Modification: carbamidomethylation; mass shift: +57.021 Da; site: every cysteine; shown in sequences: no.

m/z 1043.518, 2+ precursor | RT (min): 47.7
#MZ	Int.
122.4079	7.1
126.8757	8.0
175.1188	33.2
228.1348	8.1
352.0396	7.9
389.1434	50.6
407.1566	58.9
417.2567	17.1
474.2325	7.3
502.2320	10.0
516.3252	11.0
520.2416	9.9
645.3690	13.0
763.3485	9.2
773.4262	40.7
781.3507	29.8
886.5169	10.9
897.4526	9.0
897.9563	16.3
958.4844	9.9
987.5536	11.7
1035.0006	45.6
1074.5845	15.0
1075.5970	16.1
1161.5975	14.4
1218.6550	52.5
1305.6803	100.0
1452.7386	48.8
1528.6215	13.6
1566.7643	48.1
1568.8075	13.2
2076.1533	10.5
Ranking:
1. EYNLNFSGSSTIQEVKRN (confidence 0.99)
Modified residues: none | Calculated monoisotopic mass: 2085.0127 Da | Intensity explained: 83% | Species: Homo sapiens | Order not fixed by the main ion series: E1-Y2, G8-S9, K16-N18
Matched peaks: y3 at 417.2567; y4 at 516.3252; y5 at 645.3690; y6 at 773.4262; y7 at 886.5169; y8 at 987.5536; y9 at 1074.5845; y11 at 1218.6550; y12 at 1305.6803; y13 at 1452.7386; y14 at 1566.7643; y16 2+ at 897.4526; b3 at 407.1566; b4 at 520.2416; b6 at 781.3507; b3-H2O at 389.1434; b4-H2O at 502.2320; b6-H2O at 763.3485; parent-NH3 2+ at 1035.0006; internal NL at 228.1348; y16 2+ 13C at 897.9563; y9 13C at 1075.5970

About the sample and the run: Material from Homo sapiens was analysed. Sample details: strain: Jurkat; extract: K-GG peptide immunoprecipitation; method: SILAC triple labelling (light/medium/heavy), basic reversed-phase fractionation; fraction: basic reversed-phase fraction 4. Peptide fragmentation: HCD.